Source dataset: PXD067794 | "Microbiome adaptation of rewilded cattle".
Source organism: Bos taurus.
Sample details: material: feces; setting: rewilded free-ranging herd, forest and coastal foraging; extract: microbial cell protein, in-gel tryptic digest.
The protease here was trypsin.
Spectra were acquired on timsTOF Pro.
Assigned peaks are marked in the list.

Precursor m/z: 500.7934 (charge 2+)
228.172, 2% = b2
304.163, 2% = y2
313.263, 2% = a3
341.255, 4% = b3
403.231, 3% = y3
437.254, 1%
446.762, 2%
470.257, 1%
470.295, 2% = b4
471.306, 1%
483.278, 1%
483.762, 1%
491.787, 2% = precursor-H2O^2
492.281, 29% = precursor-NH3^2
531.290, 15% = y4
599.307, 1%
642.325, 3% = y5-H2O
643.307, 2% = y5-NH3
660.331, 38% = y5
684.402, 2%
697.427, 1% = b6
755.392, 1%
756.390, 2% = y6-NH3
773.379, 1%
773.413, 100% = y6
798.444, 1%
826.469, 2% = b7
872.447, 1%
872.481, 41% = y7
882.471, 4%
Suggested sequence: KVIEQVQ[+0.9840]R (confidence 99%)
Mods: deamidation on Q7; Monoisotopic mass: 999.5713 Da; Mass error: +1.0 ppm; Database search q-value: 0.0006; Neutral mass: 999.572 Da